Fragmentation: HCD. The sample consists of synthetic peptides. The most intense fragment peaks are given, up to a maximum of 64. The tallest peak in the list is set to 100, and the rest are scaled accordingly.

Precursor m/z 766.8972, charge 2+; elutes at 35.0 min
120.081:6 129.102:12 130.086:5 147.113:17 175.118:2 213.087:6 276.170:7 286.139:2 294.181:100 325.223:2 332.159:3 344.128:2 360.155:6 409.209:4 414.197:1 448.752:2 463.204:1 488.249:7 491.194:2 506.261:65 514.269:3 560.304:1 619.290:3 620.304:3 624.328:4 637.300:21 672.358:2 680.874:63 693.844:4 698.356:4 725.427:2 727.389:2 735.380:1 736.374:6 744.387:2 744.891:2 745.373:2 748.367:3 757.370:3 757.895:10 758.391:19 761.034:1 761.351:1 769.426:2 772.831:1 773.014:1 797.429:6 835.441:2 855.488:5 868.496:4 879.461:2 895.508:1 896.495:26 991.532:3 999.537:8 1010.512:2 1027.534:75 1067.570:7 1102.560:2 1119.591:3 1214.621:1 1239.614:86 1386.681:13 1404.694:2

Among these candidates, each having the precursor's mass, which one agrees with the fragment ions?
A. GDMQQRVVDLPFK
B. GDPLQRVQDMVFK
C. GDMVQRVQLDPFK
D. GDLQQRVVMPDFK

Which one? D, GDLQQRVVMPDFK.

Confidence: 99%
Matched peaks:
y1 +K 147.11
y2 +F 294.18
y3 +D 409.21
y4 +P 506.26
y5 +M 637.30
y6 +V 736.37
y7 +V 835.44
y8 +R 991.53
y9 +Q 1119.59
y9 2+ 560.30
y10 2+ +Q 624.33
y11 2+ +L 680.87
b3 +GDL 286.14
b4 +Q 414.20
b6 +QR 698.36
b7 +V 797.43
b8 +V 896.50
b8 2+ 448.75
b9 +M 1027.53
b9 2+ 514.27
b11 +PD 1239.61
b11 2+ 620.30
b12 +F 1386.68
b12 2+ 693.84
y1-H2O 129.10
y1-NH3 130.09
y2-H2O 276.17
y4-H2O 488.25
y5-H2O 619.29
y9-NH3 1102.56
y11-NH3 2+ 672.36
b8-NH3 879.46
b9-NH3 1010.51
a7 769.43
a8 868.50
a9 999.54
precursor-H2O 2+ 757.90
precursor-NH3 2+ 758.39
PD internal 213.09
MPD internal 344.13
PDF internal 360.16
MPDF internal 491.19
immonium F 120.08